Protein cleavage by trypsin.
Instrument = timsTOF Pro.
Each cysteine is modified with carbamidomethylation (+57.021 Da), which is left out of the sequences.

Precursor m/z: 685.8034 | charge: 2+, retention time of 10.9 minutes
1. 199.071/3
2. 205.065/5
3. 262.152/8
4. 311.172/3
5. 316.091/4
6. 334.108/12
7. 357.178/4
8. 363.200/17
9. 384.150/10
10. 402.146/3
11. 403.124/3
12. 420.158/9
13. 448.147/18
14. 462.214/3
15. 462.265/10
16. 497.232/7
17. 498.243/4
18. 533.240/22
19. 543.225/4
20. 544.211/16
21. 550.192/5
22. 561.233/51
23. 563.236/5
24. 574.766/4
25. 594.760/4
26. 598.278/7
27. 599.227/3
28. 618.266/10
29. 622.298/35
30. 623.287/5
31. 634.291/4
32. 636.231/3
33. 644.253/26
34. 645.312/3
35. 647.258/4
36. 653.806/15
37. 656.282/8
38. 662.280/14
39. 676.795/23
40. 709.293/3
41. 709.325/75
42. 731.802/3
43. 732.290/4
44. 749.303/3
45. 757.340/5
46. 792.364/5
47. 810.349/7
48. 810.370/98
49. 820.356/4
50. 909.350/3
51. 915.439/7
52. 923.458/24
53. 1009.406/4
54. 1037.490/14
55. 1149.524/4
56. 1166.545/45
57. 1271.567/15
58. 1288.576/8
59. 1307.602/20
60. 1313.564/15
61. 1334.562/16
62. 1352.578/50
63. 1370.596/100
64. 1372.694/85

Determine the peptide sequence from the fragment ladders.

Precursor m/z = 685.8034, charge = 2+, neutral mass = 1369.592 Da.

y ladder as read from the C-terminus, with water plus a proton (19.018) as the base:
y2 262.152: +243.134 = possibly D + K, or R + S (order not shown)
y3 363.200: +101.048 = T
y4 462.265: +99.065 = V
y5 622.298: +160.033 = C(+57.02)
y6 709.325: +87.027 = S
y7 810.370: +101.045 = T
y8 923.458: +113.088 = L/I
y9 1037.490: +114.032 = N
y10 1166.545: +129.055 = E
y11 1313.564: +147.019 = M(+15.99)
Remainder from the last y ion to MH+: 57.04 = G

b series, N-terminal residue first, counted from a proton (1.007):
b2 205.065: +204.058 = possibly G + M(+15.99) (order not shown)
b3 334.108: +129.043 = E
b4 448.147: +114.039 = N
b5 561.233: +113.086 = L/I
b6 662.280: +101.047 = T
b7 749.303: +87.023 = S
b8 909.350: +160.047 = C(+57.02)

That gives GM(+15.99)ENLTSCVT[243.134]; these steps do not settle the rest. L is written for L/I.

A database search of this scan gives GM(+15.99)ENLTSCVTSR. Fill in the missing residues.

- SR: calculated 243.133, observed 243.134
Calculated mass 1369.597 Da; observed 1369.592 Da.

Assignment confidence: 99%
Peaks accounted for: 205.065 b2, 262.152 y2, 316.091 b3-H2O, 334.108 b3, 357.178 int. ENL, 363.200 y3, 384.150 b4-CH4SO, 448.147 b4, 462.265 y4, 497.232 b5-CH4SO, 533.240 a5, 543.225 b5-H2O, 544.211 b5-NH3, 561.233 b5, 574.766 y10-H2O++, 598.278 b6-CH4SO, 622.298 y5, 653.806 precursor-CH4SO++, 662.280 b6, 676.795 precursor-H2O++, 709.325 y6, 732.290 b7-NH3, 749.303 b7, 792.364 y7-H2O, 810.370 y7, 909.350 b8, 923.458 y8, 1037.490 y9, 1149.524 y10-NH3, 1166.545 y10, 1313.564 y11, 1370.596 precursor